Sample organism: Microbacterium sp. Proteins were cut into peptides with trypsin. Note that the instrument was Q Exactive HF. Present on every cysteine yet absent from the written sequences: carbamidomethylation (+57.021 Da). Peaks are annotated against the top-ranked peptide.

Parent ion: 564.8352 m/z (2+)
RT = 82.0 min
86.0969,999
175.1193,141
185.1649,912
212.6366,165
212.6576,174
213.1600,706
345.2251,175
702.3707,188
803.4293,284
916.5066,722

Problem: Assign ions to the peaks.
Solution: 86.10 [imm(L/I)] | 175.12 [y1] | 185.16 [a2] | 213.16 [b2] | 345.23 [y3] | 702.37 [y6] | 803.43 [y7] | 916.51 [y8]

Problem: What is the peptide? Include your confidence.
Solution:
  LVITLEDGIR (85%)
  LVITIEDGIR (10%)

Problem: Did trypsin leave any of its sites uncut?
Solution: There are none.

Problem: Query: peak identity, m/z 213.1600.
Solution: m/z 213.1600 represents b2, namely the first 2 residues (LV), charge 1+.

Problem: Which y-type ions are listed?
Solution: y1, y3, y6, y7 and y8.

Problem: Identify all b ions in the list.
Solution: b2.